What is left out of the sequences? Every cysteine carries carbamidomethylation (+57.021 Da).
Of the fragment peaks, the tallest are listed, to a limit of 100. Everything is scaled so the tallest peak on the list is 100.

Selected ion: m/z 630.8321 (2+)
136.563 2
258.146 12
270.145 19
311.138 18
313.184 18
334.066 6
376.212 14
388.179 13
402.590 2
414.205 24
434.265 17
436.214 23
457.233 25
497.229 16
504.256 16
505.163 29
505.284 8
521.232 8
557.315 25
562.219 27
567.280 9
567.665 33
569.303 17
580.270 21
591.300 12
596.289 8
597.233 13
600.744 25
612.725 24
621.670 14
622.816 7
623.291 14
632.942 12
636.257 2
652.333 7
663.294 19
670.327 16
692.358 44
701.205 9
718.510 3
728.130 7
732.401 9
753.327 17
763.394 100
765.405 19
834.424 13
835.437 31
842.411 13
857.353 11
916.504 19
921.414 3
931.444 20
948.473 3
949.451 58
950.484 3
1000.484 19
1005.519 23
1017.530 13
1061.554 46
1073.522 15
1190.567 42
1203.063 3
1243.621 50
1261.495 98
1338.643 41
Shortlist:
- AQINAATSQTQK, probability 99%
Formula: C51H89N17O20 | Explained intensity: 24% | Cleavages seen: 7 of 11 | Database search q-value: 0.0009 | Precursor neutral mass: 1259.650 Da | Termini: one end was not made by the enzyme | Order taken from the database: A1-Q2, S8-Q9, T10-K12
Fragment annotation:
  258.146 y2-NH3
  313.184 b3
  376.212 y3
  388.179 int ATSQ
  569.303 b6
  591.300 y5
  652.333 b7-H2O
  692.358 y6
  763.394 y7
  834.424 y8
  931.444 y9-NH3
  948.473 y9
  1061.554 y10

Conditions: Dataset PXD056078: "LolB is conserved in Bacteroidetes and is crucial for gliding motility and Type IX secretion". Species: Flavobacterium johnsoniae. The enzyme used for digestion was trypsin. For these measurements the instrument was timsTOF Pro.